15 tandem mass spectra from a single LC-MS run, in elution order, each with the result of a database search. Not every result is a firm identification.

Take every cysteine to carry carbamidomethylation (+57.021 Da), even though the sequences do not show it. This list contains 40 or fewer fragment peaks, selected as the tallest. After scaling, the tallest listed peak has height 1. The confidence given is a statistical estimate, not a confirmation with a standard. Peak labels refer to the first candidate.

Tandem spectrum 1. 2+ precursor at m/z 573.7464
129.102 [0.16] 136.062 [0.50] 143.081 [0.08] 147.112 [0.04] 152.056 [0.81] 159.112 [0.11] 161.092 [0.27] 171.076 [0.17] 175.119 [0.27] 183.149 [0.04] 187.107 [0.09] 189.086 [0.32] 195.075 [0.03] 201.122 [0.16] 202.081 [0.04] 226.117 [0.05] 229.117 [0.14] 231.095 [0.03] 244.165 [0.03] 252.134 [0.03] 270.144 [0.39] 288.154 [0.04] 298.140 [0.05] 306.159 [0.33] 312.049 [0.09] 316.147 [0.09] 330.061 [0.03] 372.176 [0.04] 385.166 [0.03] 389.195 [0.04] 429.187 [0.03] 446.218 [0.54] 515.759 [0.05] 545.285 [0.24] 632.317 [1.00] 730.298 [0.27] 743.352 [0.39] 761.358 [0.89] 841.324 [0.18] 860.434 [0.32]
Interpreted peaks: 632.317 -> y6-H3PO4 | 761.358 -> y7-H3PO4 | 446.218 -> y4-H3PO4 | 270.144 -> b3-H2O | 743.352 -> b8-H3PO4 | 306.159 -> y2 | 860.434 -> y8-H3PO4 | 189.086 -> b2 | 730.298 -> y6 | 175.119 -> y1 | 161.092 -> a2 | 545.285 -> y5-H3PO4 | 841.324 -> b8 | 171.076 -> b2-H2O | 201.122 -> internal VE-CO | 229.117 -> internal VE | 159.112 -> internal SV-CO | 316.147 -> internal SVE | 187.107 -> internal SV | 298.140 -> internal SVE-H2O | 288.154 -> b3 | 389.195 -> y3-H3PO4
Call: TSVESVGT[+79.9663]MR
Chance of being right: 0.99
Modified residues: phosphorylation on T8
Bonds covered: 5 of 9
Organism: Homo sapiens
Residues whose order the peaks leave open: T1-S2, S5-T8

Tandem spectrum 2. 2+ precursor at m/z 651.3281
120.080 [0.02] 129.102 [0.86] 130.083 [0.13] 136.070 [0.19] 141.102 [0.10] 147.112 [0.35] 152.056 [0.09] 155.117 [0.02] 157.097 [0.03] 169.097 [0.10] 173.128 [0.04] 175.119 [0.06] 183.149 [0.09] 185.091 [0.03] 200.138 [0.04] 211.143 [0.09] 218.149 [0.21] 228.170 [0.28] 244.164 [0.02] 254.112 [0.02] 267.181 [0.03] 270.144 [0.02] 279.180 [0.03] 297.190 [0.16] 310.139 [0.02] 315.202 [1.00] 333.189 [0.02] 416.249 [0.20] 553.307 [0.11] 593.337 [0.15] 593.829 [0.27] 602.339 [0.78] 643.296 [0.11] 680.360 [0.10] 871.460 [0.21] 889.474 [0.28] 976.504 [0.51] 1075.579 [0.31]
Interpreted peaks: 315.202 -> y3 | 129.102 -> y1-H2O | 602.339 -> parent-H3PO4++ | 976.504 -> y9-H3PO4 | 147.112 -> y1 | 1075.579 -> y10-H3PO4 | 889.474 -> b8-H3PO4 | 228.170 -> b2 | 218.149 -> y2 | 416.249 -> y4 | 297.190 -> b3-H3PO4 | 680.360 -> y6 | 169.097 -> internal PA | 141.102 -> internal PA-CO | 211.143 -> b2-NH3 | 200.138 -> y2-H2O | 270.144 -> internal TPA
Call: KVS[+79.9663]LNTYTPAK
Chance of being right: 0.99
Modified residues: phosphorylation on S3
Bonds covered: 6 of 10
Organism: Homo sapiens
Residues whose order the peaks leave open: K1-V2, S3-N5, T6-Y7

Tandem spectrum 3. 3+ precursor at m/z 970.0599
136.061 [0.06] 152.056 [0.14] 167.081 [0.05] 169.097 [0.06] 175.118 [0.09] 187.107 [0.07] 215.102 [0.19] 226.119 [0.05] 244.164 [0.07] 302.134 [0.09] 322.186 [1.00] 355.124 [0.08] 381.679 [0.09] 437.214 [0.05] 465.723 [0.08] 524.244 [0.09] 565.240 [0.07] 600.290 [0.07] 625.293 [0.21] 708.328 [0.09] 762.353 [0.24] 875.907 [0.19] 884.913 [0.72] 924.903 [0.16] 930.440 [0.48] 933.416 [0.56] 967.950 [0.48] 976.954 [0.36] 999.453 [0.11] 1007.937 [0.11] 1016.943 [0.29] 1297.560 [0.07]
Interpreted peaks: 322.186 -> y2 | 884.913 -> y16-H3PO4++ | 930.440 -> y8 | 976.954 -> y18-H3PO4++ | 1016.943 -> y18-H2O++ | 762.353 -> y6 | 625.293 -> y5 | 215.102 -> b2 | 924.903 -> y16-H2O++ | 999.453 -> y9-H3PO4 | 175.118 -> y1 | 708.328 -> y13-H3PO4++ | 524.244 -> y4 | 381.679 -> y6++ | 302.134 -> b3 | 465.723 -> y8++ | 1297.560 -> y11 | 600.290 -> y11-H3PO4++ | 187.107 -> a2 | 169.097 -> internal PA | 226.119 -> internal PQ | 437.214 -> y3
Call: VDSSTNSS[+79.9663]PSPQQSESLS[+79.9663]PAHTSDFR
Chance of being right: 0.40
Next best: VDSSTNSSPS[+79.9663]PQQSESLS[+79.9663]PAHTSDFR [0.20]; VDSSTNS[+79.9663]SPSPQQSESLS[+79.9663]PAHTSDFR [0.10]; VDSS[+79.9663]TNSSPSPQQSESLS[+79.9663]PAHTSDFR [0.10]

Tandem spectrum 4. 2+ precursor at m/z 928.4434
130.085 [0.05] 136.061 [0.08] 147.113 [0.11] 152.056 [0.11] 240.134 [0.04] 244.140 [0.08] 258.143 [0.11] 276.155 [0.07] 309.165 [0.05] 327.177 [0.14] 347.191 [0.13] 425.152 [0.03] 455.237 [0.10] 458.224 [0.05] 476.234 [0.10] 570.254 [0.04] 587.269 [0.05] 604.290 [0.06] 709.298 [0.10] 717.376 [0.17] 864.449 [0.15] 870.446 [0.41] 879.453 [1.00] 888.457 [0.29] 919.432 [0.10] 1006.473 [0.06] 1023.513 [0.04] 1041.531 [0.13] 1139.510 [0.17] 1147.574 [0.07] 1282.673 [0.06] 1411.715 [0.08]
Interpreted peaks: 879.453 -> parent-H3PO4++ | 717.376 -> y6 | 1139.510 -> b10 | 327.177 -> b3-H3PO4 | 347.191 -> y3 | 1041.531 -> b10-H3PO4 | 258.143 -> y2-H2O | 147.113 -> y1 | 709.298 -> b6 | 476.234 -> y4 | 455.237 -> b4-H3PO4 | 919.432 -> parent-H2O++ | 244.140 -> b2 | 1411.715 -> b13-H3PO4 | 1147.574 -> y10 | 276.155 -> y2 | 604.290 -> y5 | 1282.673 -> b12-H3PO4 | 1006.473 -> b9-H2O | 130.085 -> y1-NH3 | 458.224 -> y4-H2O | 587.269 -> y5-NH3 | 570.254 -> b10++ | 425.152 -> b3
Call: RST[+79.9663]QGVTLTDLQEAEK
Chance of being right: 0.75
Next best: RS[+79.9663]TQGVTLTDLQEAEK [0.20]
Organism: Homo sapiens

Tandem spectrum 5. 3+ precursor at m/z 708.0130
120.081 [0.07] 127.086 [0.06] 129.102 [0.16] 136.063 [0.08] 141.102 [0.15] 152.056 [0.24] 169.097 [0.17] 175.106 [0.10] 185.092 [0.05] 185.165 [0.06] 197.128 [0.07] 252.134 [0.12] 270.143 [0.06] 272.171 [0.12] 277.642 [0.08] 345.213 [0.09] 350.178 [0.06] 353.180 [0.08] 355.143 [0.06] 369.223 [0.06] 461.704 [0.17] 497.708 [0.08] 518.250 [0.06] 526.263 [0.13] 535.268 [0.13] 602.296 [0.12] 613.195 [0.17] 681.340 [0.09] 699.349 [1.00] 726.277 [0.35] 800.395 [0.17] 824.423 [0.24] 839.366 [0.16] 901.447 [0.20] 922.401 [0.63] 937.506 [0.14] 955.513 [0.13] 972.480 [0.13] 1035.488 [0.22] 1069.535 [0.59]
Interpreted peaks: 699.349 -> y6 | 922.401 -> b8-H2O | 1069.535 -> y10 | 726.277 -> b6 | 1035.488 -> b9-H2O | 901.447 -> y8 | 613.195 -> b5 | 800.395 -> y7 | 461.704 -> b8-H2O++ | 169.097 -> internal PA | 839.366 -> b7 | 129.102 -> y1-H2O | 141.102 -> internal PA-CO | 526.263 -> y10-H2O++ | 955.513 -> b9-H3PO4 | 535.268 -> y10++ | 972.480 -> y9 | 602.296 -> y5 | 252.134 -> internal PAT-H2O | 345.213 -> y3 | 681.340 -> y6-H2O | 518.250 -> b9-H2O++ | 270.143 -> internal PAT | 355.143 -> internal PPC | 350.178 -> y6++
Call: RSS[+79.9663]SDLITLPATTPPCPTK
Chance of being right: 0.35
Next best: RS[+79.9663]SSDLITLPATTPPCPTK [0.35]; RSSS[+79.9663]DLITLPATTPPCPTK [0.30]
Organism: Homo sapiens

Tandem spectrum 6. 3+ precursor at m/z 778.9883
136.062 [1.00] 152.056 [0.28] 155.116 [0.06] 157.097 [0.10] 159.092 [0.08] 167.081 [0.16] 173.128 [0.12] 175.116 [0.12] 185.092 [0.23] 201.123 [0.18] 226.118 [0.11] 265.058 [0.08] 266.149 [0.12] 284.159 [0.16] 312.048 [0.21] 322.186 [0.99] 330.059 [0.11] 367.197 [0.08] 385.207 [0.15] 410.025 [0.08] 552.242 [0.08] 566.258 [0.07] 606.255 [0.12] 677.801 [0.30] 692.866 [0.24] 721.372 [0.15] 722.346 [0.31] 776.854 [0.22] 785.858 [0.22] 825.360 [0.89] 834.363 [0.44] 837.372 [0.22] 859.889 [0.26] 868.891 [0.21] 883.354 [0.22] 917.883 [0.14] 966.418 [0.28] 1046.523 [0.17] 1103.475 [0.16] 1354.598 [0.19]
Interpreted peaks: 322.186 -> y2 | 722.346 -> y6 | 966.418 -> y8 | 785.858 -> y14-H3PO4++ | 837.372 -> y7 | 201.123 -> b2 | 284.159 -> b3-H2O | 1103.475 -> y9 | 385.207 -> b4-H2O | 917.883 -> y16-H3PO4++ | 173.128 -> a2 | 175.116 -> y1 | 552.242 -> y9++ | 566.258 -> y4
Call: LSTTPS[+79.9663]PTS[+79.9663]SLHEDGVEDFR
Chance of being right: 0.35
Next best: LSTTPS[+79.9663]PTSS[+79.9663]LHEDGVEDFR [0.30]; LSTTPS[+79.9663]PT[+79.9663]SSLHEDGVEDFR [0.25]
Organism: Homo sapiens

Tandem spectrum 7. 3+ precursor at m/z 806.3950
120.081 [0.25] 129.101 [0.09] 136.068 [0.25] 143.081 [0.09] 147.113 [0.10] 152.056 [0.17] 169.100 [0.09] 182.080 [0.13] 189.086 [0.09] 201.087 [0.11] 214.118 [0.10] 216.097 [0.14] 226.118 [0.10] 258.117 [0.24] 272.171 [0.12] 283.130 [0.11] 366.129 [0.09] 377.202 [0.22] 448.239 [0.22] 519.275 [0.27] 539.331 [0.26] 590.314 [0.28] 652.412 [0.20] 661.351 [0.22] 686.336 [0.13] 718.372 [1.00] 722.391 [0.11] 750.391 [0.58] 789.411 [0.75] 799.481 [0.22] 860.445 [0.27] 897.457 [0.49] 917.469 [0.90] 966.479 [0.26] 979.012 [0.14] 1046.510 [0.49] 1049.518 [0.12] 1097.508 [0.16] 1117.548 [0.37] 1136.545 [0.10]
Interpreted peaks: 718.372 -> y8 | 917.469 -> y11 | 789.411 -> y9 | 750.391 -> b6 | 897.457 -> b7 | 1046.510 -> y12 | 1117.548 -> y13 | 590.314 -> y6 | 519.275 -> y5 | 860.445 -> y10 | 539.331 -> b5-H3PO4 | 966.479 -> b8-H2O | 120.081 -> F immonium | 661.351 -> y7 | 448.239 -> y4 | 377.202 -> y3 | 799.481 -> b7-H3PO4 | 652.412 -> b6-H3PO4 | 216.097 -> internal SQ | 686.336 -> b12++ | 722.391 -> a6 | 201.087 -> internal AE | 214.118 -> internal AAA | 147.113 -> y1 | 189.086 -> internal ST | 129.101 -> y1-H2O | 143.081 -> internal AA
Call: LRSS[+79.9663]LIFSTSQAEGAAGAAAATEK
Chance of being right: 0.55
Next best: LRS[+79.9663]SLIFSTSQAEGAAGAAAATEK [0.40]
Organism: Homo sapiens

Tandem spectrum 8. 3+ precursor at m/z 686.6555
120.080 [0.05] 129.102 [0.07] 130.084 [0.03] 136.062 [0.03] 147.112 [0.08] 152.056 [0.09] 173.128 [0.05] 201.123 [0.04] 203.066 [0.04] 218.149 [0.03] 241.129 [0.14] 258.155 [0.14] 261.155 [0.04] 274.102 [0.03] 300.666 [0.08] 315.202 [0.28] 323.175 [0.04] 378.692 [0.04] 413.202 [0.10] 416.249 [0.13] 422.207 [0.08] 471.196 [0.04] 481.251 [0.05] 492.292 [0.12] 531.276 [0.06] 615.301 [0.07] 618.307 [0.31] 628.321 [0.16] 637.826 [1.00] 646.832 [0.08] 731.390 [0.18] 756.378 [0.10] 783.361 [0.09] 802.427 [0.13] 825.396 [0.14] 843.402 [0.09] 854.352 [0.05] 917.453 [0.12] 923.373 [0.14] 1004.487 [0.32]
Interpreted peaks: 1004.487 -> y10 | 618.307 -> y6 | 315.202 -> y3 | 731.390 -> y7 | 628.321 -> b6-H3PO4 | 258.155 -> b2 | 923.373 -> b8-H2O | 241.129 -> b2-NH3 | 802.427 -> y8 | 416.249 -> y4 | 917.453 -> y9 | 756.378 -> b7-H3PO4 | 843.402 -> b8-H3PO4 | 147.112 -> y1 | 422.207 -> b8-H3PO4++ | 129.102 -> y1-H2O | 615.301 -> b12-H3PO4++ | 531.276 -> y5 | 854.352 -> b7 | 481.251 -> b5-H3PO4 | 120.080 -> F immonium | 471.196 -> b8++ | 201.123 -> y2-NH3 | 378.692 -> b7-H3PO4++ | 203.066 -> internal SD | 218.149 -> y2 | 130.084 -> y1-NH3 | 274.102 -> internal SDA
Call: TRPGS[+79.9663]FQSLSDALSDTPAK
Chance of being right: 0.98
Modified residues: phosphorylation on S5
Bonds covered: 13 of 18
Organism: Homo sapiens
Residues whose order the peaks leave open: T1-R2, P3-Q7

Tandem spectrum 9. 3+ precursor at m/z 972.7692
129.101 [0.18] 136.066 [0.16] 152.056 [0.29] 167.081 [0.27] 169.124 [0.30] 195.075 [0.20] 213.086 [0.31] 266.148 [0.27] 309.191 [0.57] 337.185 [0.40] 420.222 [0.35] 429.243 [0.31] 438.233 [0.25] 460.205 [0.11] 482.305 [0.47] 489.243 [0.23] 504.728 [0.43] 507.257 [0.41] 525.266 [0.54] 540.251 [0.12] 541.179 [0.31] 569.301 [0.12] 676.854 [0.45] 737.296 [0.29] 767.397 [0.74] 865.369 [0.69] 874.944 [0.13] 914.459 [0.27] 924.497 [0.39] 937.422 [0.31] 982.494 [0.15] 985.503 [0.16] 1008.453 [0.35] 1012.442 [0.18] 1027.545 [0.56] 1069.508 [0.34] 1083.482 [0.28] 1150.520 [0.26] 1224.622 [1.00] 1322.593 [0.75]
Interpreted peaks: 1322.593 -> b14 | 1027.545 -> y11-H3PO4 | 676.854 -> y14-H3PO4++ | 504.728 -> b10++ | 1008.453 -> b10 | 937.422 -> b9 | 541.179 -> b5 | 737.296 -> b7 | 1150.520 -> b12 | 129.101 -> y1-H2O | 540.251 -> b11++ | 460.205 -> b9-H2O++
Call: AHCGDPVSLAAAGDGSPDIGPTGELS[+79.9663]GSLK
Chance of being right: 0.60
Next best: AHCGDPVSLAAAGDGSPDIGPTGELSGS[+79.9663]LK [0.15]; AHCGDPVSLAAAGDGSPDIGPT[+79.9663]GELSGSLK [0.10]
Organism: Homo sapiens

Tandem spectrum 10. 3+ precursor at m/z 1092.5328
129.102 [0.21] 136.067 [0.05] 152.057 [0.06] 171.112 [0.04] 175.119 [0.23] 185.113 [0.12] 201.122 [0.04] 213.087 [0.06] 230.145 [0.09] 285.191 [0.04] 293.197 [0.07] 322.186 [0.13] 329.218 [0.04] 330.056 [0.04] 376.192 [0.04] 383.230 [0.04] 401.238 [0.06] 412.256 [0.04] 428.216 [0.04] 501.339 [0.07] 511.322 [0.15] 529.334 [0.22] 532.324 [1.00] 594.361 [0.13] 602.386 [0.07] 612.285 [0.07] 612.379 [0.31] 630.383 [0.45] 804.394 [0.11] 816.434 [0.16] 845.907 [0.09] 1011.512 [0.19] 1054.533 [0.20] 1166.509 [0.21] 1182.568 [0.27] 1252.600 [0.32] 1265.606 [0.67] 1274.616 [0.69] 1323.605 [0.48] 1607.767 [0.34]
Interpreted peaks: 532.324 -> y4 | 1274.616 -> y23-H3PO4++ | 1323.605 -> y23++ | 630.383 -> b6 | 1607.767 -> y14-H3PO4 | 1182.568 -> y21-H3PO4++ | 175.119 -> y1 | 529.334 -> b5 | 816.434 -> y7-H3PO4 | 511.322 -> b5-H2O | 322.186 -> y2 | 804.394 -> y14-H3PO4++ | 501.339 -> a5 | 602.386 -> a6 | 401.238 -> internal TVSL | 213.087 -> internal PD | 201.122 -> internal TV | 428.216 -> internal PTTQ | 329.218 -> b3
Call: KTVSLTPSPTTQVETPDLVDHDNTS[+79.9663]PLFR
Chance of being right: 0.85
Next best: KTVSLTPSPTTQVETPDLVDHDNT[+79.9663]SPLFR [0.05]
Modified residues: phosphorylation on S25
Bonds covered: 6 of 28
Organism: Homo sapiens
Residues whose order the peaks leave open: K1-V3, S4-L5, P7-S25, P26-L27

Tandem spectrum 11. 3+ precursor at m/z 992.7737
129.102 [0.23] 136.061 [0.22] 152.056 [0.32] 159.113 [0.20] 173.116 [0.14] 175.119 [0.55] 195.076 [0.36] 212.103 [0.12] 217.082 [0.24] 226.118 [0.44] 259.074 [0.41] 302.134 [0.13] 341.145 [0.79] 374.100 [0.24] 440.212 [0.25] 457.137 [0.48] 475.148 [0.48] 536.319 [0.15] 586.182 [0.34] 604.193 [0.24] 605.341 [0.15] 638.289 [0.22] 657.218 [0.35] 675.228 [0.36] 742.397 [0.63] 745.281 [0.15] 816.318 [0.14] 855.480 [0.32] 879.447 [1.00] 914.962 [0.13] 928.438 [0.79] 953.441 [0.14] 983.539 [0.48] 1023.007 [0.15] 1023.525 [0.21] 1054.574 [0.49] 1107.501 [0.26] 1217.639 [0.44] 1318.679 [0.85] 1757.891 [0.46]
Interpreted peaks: 879.447 -> y15-H3PO4++ | 1318.679 -> y11-H3PO4 | 341.145 -> internal PQD | 928.438 -> y15++ | 742.397 -> y6-H3PO4 | 175.119 -> y1 | 1054.574 -> y9-H3PO4 | 983.539 -> y8-H3PO4 | 475.148 -> b4-NH3 | 1757.891 -> y15-H3PO4 | 1217.639 -> y10-H3PO4 | 226.118 -> internal PQ | 259.074 -> b2-NH3 | 675.228 -> b6-NH3 | 855.480 -> y7-H3PO4 | 1107.501 -> y19++ | 440.212 -> internal PQDV | 374.100 -> b3-NH3 | 604.193 -> b5-NH3 | 217.082 -> internal DT | 1023.007 -> y18-H3PO4++ | 605.341 -> y5-H3PO4 | 536.319 -> y4 | 745.281 -> b7-H2O | 816.318 -> b8-H2O | 914.962 -> y16-H3PO4++ | 302.134 -> internal TEA | 212.103 -> b2-CH4SO
Call: QM[+15.9949]DTEAAASEAPQDVTYAQLHS[+79.9663]FTLR
Chance of being right: 0.98
Modified residues: oxidation on M2 and phosphorylation on S22
Bonds covered: 4 of 25
Organism: Homo sapiens
Residues whose order the peaks leave open: Q1-A7, A8-A11, P12-S22, F23-L25

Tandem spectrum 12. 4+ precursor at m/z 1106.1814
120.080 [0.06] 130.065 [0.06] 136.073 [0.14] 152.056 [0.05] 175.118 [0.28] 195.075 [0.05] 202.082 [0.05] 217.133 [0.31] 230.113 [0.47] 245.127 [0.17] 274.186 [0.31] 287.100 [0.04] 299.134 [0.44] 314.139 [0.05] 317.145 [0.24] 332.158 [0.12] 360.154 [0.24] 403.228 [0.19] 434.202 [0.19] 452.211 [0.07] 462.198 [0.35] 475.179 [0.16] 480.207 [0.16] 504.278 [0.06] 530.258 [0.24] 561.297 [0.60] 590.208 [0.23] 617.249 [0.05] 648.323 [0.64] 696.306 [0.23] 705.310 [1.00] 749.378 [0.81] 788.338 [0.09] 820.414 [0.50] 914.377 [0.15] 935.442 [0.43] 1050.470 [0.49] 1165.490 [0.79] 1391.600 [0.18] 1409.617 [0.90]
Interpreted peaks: 705.310 -> y13++ | 1409.617 -> y13 | 749.378 -> y7 | 1165.490 -> y11 | 648.323 -> y6 | 561.297 -> y5 | 820.414 -> y8 | 1050.470 -> y10 | 230.113 -> b2 | 299.134 -> b3-H2O | 935.442 -> y9 | 462.198 -> b4-H2O | 274.186 -> y2 | 217.133 -> internal PF-CO | 175.118 -> y1 | 360.154 -> internal PFD | 317.145 -> b3 | 590.208 -> internal PFDDD | 696.306 -> y13-H2O++ | 403.228 -> y3 | 1391.600 -> y13-H2O | 245.127 -> internal PF | 475.179 -> internal PFDD | 480.207 -> b4 | 136.073 -> Y immonium | 332.158 -> internal PFS | 452.211 -> a4 | 120.080 -> F immonium | 504.278 -> y4 | 202.082 -> internal SN | 287.100 -> internal NGD
Call: TQSYPTDWS[+79.9663]DDESNNPFSSTDANGDSNPFDDDATSGTEVR
Chance of being right: 0.25
Next best: TQSYPTDWSDDES[+79.9663]NNPFSSTDANGDSNPFDDDATSGTEVR [0.15]; TQSYPTDWSDDESNNPFS[+79.9663]STDANGDSNPFDDDATSGTEVR [0.15]; TQSYPTDWSDDESNNPFSS[+79.9663]TDANGDSNPFDDDATSGTEVR [0.10]

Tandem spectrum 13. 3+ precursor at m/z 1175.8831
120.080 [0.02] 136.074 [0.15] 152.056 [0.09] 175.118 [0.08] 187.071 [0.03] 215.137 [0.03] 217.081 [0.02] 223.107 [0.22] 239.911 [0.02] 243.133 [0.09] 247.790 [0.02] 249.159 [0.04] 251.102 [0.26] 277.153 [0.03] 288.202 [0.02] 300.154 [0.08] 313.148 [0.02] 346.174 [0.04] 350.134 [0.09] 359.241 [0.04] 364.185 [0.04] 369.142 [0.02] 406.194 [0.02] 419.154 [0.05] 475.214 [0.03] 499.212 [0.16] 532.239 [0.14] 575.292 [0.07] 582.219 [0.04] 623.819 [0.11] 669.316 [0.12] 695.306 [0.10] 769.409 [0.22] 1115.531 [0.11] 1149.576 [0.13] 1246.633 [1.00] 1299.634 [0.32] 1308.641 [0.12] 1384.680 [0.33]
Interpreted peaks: 1246.633 -> y11 | 251.102 -> b2 | 769.409 -> y6 | 223.107 -> a2 | 499.212 -> internal PSQAD | 136.074 -> Y immonium | 532.239 -> b5-H2O | 1149.576 -> y10 | 1308.641 -> y25-H3PO4++ | 623.819 -> y11++ | 695.306 -> b6-H2O | 350.134 -> internal EGY | 243.133 -> internal IE | 300.154 -> internal IEG | 175.118 -> y1 | 575.292 -> y10++ | 364.185 -> b3 | 346.174 -> b3-H2O | 359.241 -> y3 | 249.159 -> internal YI-CO | 187.071 -> internal EG | 277.153 -> internal YI | 215.137 -> internal IE-CO | 475.214 -> b4-H2O | 406.194 -> internal YIE | 288.202 -> y2 | 313.148 -> internal PSQ | 120.080 -> F immonium
Call: SYIEGYVPSQADVAVFEAVSS[+79.9663]PPPADLCHALR
Chance of being right: 0.65
Next best: SYIEGYVPS[+79.9663]QADVAVFEAVSSPPPADLCHALR [0.15]; SYIEGYVPSQADVAVFEAVS[+79.9663]SPPPADLCHALR [0.10]
Organism: Homo sapiens

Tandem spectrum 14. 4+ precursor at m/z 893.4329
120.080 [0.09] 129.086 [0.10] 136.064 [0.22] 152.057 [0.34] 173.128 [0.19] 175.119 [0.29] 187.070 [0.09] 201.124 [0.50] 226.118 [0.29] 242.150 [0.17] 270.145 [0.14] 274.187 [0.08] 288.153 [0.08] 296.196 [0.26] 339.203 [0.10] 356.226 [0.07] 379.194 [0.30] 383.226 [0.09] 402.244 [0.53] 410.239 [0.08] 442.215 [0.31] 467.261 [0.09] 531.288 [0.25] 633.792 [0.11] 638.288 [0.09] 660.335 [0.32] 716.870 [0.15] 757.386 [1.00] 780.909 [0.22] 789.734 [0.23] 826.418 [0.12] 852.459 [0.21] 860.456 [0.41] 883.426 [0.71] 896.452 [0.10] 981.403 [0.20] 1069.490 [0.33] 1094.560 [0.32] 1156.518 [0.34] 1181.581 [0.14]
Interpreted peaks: 757.386 -> y7 | 883.426 -> y9-H3PO4 | 402.244 -> y4 | 201.124 -> b2 | 860.456 -> b16++ | 1156.518 -> y12-H3PO4 | 1069.490 -> y11-H3PO4 | 660.335 -> y6 | 442.215 -> y9-H3PO4++ | 379.194 -> y7++ | 175.119 -> y1 | 226.118 -> internal PQ | 296.196 -> b3-H2O | 531.288 -> y5 | 981.403 -> y9 | 173.128 -> a2 | 242.150 -> internal LQ | 270.145 -> internal SLS-H2O | 826.418 -> y8-H3PO4 | 129.086 -> y2-NH3++ | 339.203 -> internal PQL | 383.226 -> b4-H2O | 120.080 -> F immonium | 467.261 -> internal PQLQ | 187.070 -> internal DA | 410.239 -> internal PALQ | 274.187 -> y2 | 288.153 -> internal SLS
Call: LSLSPALQDALHTFPQLQVEQSGEGS[+79.9663]PEEGAVR
Chance of being right: 0.90
Modified residues: phosphorylation on S26
Bonds covered: 9 of 32
Organism: Homo sapiens
Residues whose order the peaks leave open: L1-S2, L3-Q16, L17-E24, G25-S26, G30-A31

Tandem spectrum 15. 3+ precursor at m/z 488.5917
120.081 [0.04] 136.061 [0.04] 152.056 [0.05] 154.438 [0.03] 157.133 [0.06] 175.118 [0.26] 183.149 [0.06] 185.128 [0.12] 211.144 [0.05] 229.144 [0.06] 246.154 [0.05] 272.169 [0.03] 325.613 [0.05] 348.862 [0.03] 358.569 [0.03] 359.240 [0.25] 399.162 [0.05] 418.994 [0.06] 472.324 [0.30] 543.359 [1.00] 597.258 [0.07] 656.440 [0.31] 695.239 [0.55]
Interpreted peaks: 543.359 -> y5 | 695.239 -> b6 | 656.440 -> y6 | 472.324 -> y4 | 175.118 -> y1 | 359.240 -> y3 | 185.128 -> internal LA | 597.258 -> b6-H3PO4 | 157.133 -> internal LA-CO | 246.154 -> y2
Call: T[+79.9663]PSSQNLLALLAR
Chance of being right: 0.55
Next best: TPS[+79.9663]SQNLLALLAR [0.25]; TPSS[+79.9663]QNLLALLAR [0.15]
Organism: Homo sapiens

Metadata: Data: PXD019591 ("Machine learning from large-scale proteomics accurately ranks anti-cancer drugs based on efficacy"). Derived from Homo sapiens. Digestion: trypsin. The instrument used was Q Exactive Plus.